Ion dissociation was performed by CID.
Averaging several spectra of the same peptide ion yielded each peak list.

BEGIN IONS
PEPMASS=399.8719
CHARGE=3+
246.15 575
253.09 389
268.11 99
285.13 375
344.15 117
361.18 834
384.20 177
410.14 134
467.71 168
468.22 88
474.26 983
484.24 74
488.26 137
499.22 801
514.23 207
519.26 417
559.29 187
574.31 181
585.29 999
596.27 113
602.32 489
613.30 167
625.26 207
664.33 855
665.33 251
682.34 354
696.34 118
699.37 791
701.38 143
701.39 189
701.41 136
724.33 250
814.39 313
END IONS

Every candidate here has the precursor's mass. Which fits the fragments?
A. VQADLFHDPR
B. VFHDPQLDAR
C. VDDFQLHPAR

The answer is VFHDPQLDAR, option B.

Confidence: 99%
Annotation:
| m/z | ion |
|---|---|
| 246.15 | y2+ |
| 253.09 | internal HD |
| 285.13 | internal FH |
| 344.15 | y3-NH3+ |
| 361.18 | y3+ |
| 384.20 | b3+ |
| 467.71 | b8-H2O++ |
| 474.26 | y4+ |
| 499.22 | b4+ |
| 585.29 | y5-NH3+ |
| 596.27 | b5+ |
| 602.32 | y5+ |
| 682.34 | y6-NH3+ |
| 696.34 | a6+ |
| 699.37 | y6+ |
| 724.33 | b6+ |
| 814.39 | y7+ |